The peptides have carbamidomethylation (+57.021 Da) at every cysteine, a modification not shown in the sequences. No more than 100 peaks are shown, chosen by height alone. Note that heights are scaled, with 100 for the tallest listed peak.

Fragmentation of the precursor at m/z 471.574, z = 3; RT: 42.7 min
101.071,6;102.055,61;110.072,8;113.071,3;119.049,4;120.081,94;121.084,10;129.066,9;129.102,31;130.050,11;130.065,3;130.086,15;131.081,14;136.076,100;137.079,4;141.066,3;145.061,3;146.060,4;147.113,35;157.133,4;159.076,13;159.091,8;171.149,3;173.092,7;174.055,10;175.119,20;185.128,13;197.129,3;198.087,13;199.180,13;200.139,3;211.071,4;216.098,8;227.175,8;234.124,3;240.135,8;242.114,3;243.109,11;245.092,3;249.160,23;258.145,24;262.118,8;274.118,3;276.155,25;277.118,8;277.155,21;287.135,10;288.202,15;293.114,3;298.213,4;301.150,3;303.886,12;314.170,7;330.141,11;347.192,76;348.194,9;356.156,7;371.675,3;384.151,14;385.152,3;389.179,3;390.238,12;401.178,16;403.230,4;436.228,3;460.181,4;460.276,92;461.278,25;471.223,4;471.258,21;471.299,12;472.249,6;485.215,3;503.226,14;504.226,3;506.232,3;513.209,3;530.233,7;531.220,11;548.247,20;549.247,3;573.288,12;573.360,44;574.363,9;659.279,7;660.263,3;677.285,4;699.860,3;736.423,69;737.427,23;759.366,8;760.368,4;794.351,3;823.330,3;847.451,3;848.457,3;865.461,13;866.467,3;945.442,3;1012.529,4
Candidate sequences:
- ASGANFEYIIAEK (99%)
Theoretical neutral mass: 1411.6983 Da; Protein's organism: Homo sapiens; Precursor neutral mass: 1411.700 Da; Peptide ends: one end was not made by the enzyme; Order not fixed by the main ion series: A1-S2
Assignments: 101.071: int(GA-CO), 102.055: imm(E), 120.081: imm(F), 121.084: imm(F) isotope, 129.066: int(GA), 129.102: y1-H2O, 130.086: y1-NH3, 131.081: a2, 136.076: imm(Y), 137.079: imm(Y) isotope, 141.066: b2-H2O, 145.061: int(SG), 147.113: y1, 157.133: int(IA-CO), 159.076: b2, 185.128: int(IA), 198.087: b3-H2O, 199.180: int(II-CO), 216.098: b3, 227.175: int(II), 234.124: int(NF-CO), 243.109: int(GAN), 249.160: int(YI-CO), 258.145: y2-H2O, 262.118: int(NF), 276.155: y2, 277.118: int(FE), 277.155: int(YI), 287.135: b4, 293.114: int(EY), 298.213: int(IIA), 314.170: int(IAE), 330.141: int(SGAN), 347.192: y3, 348.194: y3 isotope, 384.151: b5-NH3, 385.152: b5-NH3 isotope, 390.238: int(YII), 401.178: b5, 460.276: y4, 461.278: int(YIIA), 530.233: b6-H2O, 531.220: b6-NH3, 548.247: b6, 549.247: b6 isotope, 573.360: y5, 574.363: y5 isotope, 659.279: b7-H2O, 660.263: b7-NH3, 677.285: b7, 736.423: y6, 737.427: y6 isotope, 823.330: b8-NH3, 847.451: y7-H2O, 848.457: y7-H2O isotope, 865.461: y7, 866.467: y7 isotope, 1012.529: y8

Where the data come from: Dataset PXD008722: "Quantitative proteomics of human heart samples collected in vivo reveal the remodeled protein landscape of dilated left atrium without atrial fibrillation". Organism(s): Homo sapiens. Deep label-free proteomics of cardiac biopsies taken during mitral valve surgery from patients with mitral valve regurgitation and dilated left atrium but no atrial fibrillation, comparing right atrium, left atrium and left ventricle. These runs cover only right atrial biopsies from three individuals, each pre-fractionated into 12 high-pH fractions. Sample details: material: right atrium biopsy; clinical group: mitral valve regurgitation; fraction: 7. Enzyme: trypsin. Setup: Q Exactive, HCD.